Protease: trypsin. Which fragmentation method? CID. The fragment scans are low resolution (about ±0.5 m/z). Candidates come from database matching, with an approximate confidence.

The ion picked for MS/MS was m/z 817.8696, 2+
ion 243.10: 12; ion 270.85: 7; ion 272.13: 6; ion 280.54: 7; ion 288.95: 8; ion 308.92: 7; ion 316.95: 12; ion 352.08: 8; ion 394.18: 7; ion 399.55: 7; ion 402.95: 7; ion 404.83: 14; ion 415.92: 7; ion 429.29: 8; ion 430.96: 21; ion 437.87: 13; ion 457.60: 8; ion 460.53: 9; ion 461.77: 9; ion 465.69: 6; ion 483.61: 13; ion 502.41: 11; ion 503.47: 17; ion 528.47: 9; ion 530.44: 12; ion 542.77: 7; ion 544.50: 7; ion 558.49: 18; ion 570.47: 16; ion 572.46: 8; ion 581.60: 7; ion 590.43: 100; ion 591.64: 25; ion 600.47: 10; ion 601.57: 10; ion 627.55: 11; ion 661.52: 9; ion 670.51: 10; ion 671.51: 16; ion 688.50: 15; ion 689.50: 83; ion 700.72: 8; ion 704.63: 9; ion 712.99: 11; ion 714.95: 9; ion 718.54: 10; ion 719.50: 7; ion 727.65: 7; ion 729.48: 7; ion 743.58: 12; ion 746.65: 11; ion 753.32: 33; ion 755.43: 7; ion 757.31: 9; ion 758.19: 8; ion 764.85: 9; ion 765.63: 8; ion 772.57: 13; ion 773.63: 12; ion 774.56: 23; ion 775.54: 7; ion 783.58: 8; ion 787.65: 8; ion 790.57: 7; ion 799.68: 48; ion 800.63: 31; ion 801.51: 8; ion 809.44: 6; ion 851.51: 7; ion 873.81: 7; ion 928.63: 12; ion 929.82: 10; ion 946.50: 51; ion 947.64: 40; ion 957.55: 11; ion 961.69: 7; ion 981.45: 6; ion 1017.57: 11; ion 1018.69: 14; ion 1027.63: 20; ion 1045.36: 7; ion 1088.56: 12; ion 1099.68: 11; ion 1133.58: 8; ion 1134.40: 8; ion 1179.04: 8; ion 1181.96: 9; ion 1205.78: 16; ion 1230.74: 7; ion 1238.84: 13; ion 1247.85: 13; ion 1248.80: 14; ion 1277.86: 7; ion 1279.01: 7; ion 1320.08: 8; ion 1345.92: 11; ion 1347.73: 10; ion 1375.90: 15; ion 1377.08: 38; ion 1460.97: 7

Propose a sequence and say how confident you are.
1. VC(cam)GADDAQEVC(cam)AAIR [0.99]

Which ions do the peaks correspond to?
mz,ion
590.43,y5
1017.57,y9
1247.85,y11
1375.90,y13
688.50,y13++
503.47,b5
1205.78,b11
1347.73,b13
1460.97,b14
572.46,y5-H2O
1230.74,y11-NH3
600.47,b6-H2O
1027.63,b10-H2O
671.51,y6-H2O or b7-H2O
689.50,y6 or b7
928.63,y8-H2O or b9-H2O
946.50,y8 or b9

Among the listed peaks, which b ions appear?
b5, b11, b13 and b14.

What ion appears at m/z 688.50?
mz=688.50; ion=y13++; description=the last 13 residues (GADDAQEVCAAIR), charge 2+

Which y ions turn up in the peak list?
y5, y9, y11 and y13.

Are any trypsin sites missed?
It has none.